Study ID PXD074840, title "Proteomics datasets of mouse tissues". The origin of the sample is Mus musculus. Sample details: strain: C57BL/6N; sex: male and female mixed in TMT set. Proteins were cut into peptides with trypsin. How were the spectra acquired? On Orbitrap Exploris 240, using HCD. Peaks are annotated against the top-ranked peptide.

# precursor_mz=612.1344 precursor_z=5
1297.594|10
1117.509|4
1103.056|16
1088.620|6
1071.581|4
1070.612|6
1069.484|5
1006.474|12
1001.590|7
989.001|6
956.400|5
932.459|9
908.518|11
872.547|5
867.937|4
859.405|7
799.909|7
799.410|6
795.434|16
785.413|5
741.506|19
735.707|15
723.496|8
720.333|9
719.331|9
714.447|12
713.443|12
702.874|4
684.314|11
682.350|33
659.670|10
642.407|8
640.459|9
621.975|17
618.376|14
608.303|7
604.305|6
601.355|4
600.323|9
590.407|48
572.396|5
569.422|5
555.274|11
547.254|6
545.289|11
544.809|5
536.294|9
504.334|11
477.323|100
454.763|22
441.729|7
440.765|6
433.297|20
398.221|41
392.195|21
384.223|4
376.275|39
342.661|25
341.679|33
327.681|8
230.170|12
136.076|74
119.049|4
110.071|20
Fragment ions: 477.323 [y2] | 136.076 [Imm-Y] | 590.407 [y3] | 398.221 [b4^2] | 376.275 [y1] | 341.679 [b3^2] | 682.350 [b3] | 454.763 [b5^2] | 110.071 [Imm-H] | 621.975 [b13^3] | 1103.056 [b16^2] | 795.434 [b4] | 735.707 [b16^3] | 230.170 [whole tag] | 545.289 [b2] | 908.518 [b5] | 659.670 [b14^3] | 932.459 [b13^2] | 600.323 [b7^2] | 536.294 [b6^2] | 799.909 [b11^2 13C] | 799.410 [b11^2] | 989.001 [b14^2] | 572.396 [y3-18] | 1071.581 [b6] | 867.937 [b12^2]
Proposed peptide: [+229.1629]-WEHLIYQFGGHHELIDYVITK[+229.1629]
ID confidence: 99%
PTMs: a TMT 6/10/11-plex tag on the N-terminus and a TMT 6/10/11-plex tag on K21
Formula: C140[13C]8H216N32[15N]2O36
Mass error: +1.0 ppm
Intensity explained: 63%
Backbone bonds with an ion: 14 of 20
Source protein: Probable imidazolonepropionase (Amdhd1, Q9DBA8)
Protein positions: 399-419
Neutral mass: 3055.636 Da
Residues the ladder does not order: W1-E2, F8-H11, I15-D16, Y17-V18
Likely co-fragmented peptide: [+229.1629]-LLLATMESMNAGK[+229.1629] [z=3] - 433.297 [y2] | 504.334 [y3] | 569.422 [b3] | 618.376 [y4] | 640.459 [b4] | 741.506 [b5] | 872.547 [b6] | 1001.590 [b7] | 1088.620 [b8]